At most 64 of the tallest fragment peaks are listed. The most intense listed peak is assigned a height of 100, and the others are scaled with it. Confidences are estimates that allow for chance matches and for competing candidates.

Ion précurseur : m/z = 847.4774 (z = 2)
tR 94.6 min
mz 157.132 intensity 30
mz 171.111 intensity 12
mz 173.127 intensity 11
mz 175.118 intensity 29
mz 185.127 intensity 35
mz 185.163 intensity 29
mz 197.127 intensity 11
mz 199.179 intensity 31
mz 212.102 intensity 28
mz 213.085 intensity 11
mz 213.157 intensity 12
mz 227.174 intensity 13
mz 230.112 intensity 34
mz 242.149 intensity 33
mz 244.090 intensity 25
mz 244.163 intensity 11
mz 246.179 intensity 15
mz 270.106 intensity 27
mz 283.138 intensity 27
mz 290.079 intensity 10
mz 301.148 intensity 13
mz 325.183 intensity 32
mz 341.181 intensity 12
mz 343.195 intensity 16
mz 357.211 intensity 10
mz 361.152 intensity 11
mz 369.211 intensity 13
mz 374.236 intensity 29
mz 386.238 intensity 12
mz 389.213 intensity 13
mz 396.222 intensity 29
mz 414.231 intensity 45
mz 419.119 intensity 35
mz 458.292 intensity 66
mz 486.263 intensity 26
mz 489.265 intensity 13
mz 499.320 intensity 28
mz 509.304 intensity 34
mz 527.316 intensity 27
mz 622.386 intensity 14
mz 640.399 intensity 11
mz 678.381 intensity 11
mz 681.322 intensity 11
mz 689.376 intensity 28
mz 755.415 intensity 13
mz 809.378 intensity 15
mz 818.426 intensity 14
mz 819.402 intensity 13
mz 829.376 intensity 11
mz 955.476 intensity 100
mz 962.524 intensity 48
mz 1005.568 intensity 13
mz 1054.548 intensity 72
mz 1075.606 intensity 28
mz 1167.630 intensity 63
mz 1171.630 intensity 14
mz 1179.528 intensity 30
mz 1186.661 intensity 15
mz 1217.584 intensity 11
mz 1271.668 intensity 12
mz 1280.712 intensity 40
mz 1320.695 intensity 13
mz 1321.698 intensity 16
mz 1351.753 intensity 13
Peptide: LAGTALLVHETVDQVK 0.99
Order not shown by the fragments: L1-A2, T11-V12, V15-K16
Assignments: 955.476 is y8+, 1054.548 is y9+, 1167.630 is y10+, 414.231 is b5+, 1280.712 is y11+, 185.127 is b2+, 230.112 is AGT internal, 509.304 is b6-H2O+, 242.149 is b3+, 325.183 is b4-H2O+, 199.179 is LL-CO internal, 157.132 is a2+, 185.163 is LV-CO internal, 374.236 is y3+, 396.222 is b5-H2O+, 212.102 is AGT-H2O internal, 499.320 is a6+, 689.376 is y6+, 527.316 is b6+, 244.090 is DQ internal, 343.195 is b4+, 1321.698 is b13+ 13C, 246.179 is y2+, 622.386 is b7-H2O+, 818.426 is y7+, 301.148 is AGTA internal, 1351.753 is y12+, 489.265 is y4+, 1005.568 is b10+, 227.174 is LL internal, 755.415 is y14++, 1320.695 is b13+, 213.157 is LV internal, 386.238 is a5+, 640.399 is b7+, 357.211 is y3-NH3+

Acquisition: The enzyme used for digestion was trypsin. Acquired on Q Exactive with HCD.